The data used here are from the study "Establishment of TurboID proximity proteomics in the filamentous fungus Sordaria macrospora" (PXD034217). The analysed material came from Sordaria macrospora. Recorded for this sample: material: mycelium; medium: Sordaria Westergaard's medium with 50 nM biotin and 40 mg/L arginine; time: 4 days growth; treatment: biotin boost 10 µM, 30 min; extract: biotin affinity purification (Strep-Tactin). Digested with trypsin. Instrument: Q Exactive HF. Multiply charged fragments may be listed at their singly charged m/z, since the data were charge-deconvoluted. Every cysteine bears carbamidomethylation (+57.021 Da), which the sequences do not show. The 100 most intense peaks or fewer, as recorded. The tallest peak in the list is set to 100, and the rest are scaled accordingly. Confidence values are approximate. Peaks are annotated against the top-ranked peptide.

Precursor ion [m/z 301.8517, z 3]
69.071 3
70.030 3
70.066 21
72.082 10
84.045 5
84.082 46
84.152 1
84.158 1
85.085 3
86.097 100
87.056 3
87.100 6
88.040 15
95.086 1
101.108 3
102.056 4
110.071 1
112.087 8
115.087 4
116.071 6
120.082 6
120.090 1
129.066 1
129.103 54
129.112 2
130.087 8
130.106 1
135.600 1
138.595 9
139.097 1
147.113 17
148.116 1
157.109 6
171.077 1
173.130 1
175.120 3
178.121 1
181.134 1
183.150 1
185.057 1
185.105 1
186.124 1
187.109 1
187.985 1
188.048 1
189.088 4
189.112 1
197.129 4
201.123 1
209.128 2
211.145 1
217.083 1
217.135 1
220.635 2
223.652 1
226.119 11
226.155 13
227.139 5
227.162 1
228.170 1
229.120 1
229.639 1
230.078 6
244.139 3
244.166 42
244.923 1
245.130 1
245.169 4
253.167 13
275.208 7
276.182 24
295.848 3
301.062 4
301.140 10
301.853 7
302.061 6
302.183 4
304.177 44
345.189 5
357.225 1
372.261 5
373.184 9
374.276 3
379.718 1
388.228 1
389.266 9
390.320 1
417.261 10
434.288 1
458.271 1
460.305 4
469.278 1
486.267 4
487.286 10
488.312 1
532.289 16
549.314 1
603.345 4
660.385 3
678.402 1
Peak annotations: immonium P (70.066), immonium K-17 (84.082), immonium K-17 iso1 (85.085), immonium L/I (86.097), immonium L/I iso1 (87.100), immonium D (88.040), immonium K (101.108), immonium R-17 (112.087), immonium F (120.082), y1-18 (129.103), a1 (129.112), y1-17 (130.087), y1-18 iso1 (130.106), y1 (147.113), y1 iso1 (148.116), y3-17(2+) (178.121), internal LD-28 (201.123), y2-18 (226.155), y2-17 (227.139), internal LD (229.120), y2 (244.166), y2 iso1 (245.169), a2 (276.182), parent-18(3+) (295.848), parent(3+) (301.853), b2 (304.177), y3 (372.261), a3 (389.266), b3 (417.261), y4-18 (469.278), y4 (487.286), b4 (532.289), b5 (660.385)
Peptide candidates:
* RFLDKPK (0.99)
Mods: none | Elemental formula: C42H70N12O10 | Precursor error: -0.6 ppm | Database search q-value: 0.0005 | Protein match: Pyruvate carboxylase (SMACR_05967, A0A8S8ZUM7) | Residues: 224-230 | Neutral mass: 902.533 Da | Termini: one end was not made by the enzyme | Order taken from the database: R1-F2